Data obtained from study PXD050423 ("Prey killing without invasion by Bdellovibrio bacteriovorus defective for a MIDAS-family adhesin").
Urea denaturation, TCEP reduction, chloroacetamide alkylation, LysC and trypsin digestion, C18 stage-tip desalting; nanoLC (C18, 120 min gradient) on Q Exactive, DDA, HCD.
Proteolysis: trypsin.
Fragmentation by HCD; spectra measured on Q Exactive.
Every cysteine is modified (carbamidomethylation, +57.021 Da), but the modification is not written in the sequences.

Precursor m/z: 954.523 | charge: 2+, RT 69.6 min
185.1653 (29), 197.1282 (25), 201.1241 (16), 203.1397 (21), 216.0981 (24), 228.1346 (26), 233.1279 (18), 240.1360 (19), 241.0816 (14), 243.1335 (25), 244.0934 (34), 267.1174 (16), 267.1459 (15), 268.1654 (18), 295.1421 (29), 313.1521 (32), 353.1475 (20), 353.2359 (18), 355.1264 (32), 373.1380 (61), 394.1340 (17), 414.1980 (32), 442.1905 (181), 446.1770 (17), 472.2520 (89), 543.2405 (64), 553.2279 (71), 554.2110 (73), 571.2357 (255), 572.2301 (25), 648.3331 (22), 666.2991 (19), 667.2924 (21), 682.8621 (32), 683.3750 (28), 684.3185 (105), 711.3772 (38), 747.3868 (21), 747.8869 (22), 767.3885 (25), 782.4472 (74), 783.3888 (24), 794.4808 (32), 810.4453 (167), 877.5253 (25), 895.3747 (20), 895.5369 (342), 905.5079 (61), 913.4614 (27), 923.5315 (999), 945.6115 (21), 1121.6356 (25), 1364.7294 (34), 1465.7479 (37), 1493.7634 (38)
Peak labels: y2 = 203.1397; internal TN = 216.0981; internal EL = 243.1335; internal NE = 244.0934; internal PAV = 268.1654; internal PTN-H2O = 295.1421; internal PTN = 313.1521; internal NEE-H2O = 355.1264; internal NEE = 373.1380; internal PTNEE = 571.2357; b13 2+ = 682.8621; internal PTNEEL = 684.3185; b7 = 711.3772; b14 2+ = 747.3868; b14 2+ isotope = 747.8869; b8 = 810.4453; a9 = 895.5369; b9 = 923.5315; b11 = 1121.6356; b13 = 1364.7294; b14 = 1493.7634
Match: EGTRPAVVIPTNEELVIA [fairly confident]
PTMs: none
Matched intensity: 66%
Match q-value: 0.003
Observed mass: 1907.031 Da
Order taken from the database: E1-V7, P10-T11, N12-E13, L15-V16, I17-A18